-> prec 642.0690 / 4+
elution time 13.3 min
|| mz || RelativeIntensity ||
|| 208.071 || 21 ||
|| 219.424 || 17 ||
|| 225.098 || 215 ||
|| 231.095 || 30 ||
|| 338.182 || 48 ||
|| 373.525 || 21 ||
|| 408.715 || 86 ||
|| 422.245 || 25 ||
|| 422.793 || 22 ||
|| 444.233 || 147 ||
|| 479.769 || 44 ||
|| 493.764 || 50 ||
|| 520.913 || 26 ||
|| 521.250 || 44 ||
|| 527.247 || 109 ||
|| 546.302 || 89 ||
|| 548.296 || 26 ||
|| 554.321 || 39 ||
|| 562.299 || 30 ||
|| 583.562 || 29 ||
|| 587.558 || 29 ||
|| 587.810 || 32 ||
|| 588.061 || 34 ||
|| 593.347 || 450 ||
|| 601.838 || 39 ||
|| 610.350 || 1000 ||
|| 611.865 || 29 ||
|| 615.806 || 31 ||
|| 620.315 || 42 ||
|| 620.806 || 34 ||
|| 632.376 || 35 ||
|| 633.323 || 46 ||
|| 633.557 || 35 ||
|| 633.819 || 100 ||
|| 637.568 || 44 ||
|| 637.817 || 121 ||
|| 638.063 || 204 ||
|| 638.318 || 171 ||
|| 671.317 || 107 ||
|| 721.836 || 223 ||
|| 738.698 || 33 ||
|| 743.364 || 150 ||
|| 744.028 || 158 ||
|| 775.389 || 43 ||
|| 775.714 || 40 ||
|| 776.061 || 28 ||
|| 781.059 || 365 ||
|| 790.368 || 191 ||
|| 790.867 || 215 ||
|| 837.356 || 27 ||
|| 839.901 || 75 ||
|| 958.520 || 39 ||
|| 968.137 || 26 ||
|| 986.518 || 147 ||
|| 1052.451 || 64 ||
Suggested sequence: SHLGRHQAVHTGSRPHAC[Carbamidomethyl]AVC[Carbamidomethyl]AR [90%]
Calculated monoisotopic mass: 2564.2462 Da; Intensity explained: 50%; Measured neutral mass: 2564.247 Da
Fragment annotation:
b2+	225.098
b3+	338.182
b7++	408.715
b8++	444.233
b9++	493.764
y14+++	527.247
b10++	562.299
y22++++	620.315
parent-H2O++++	637.568
parent-NH3++++	637.817
parent-NH3++++ 13C	638.063
parent-NH3++++ 13C2	638.318
y12++	671.317
y13++	721.836
y20+++	743.364
y21+++	781.059
y14++	790.368
y14++ 13C	790.867
y15++	839.901
b9+	986.518

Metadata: Source species: Homo sapiens. The sample: strain: U2OS; treatment: hydroxyurea; time: 24 h; extract: His10-SUMO-2 conjugate purification (denaturing). Enzymatic digestion was performed using trypsin. Fragmentation | HCD.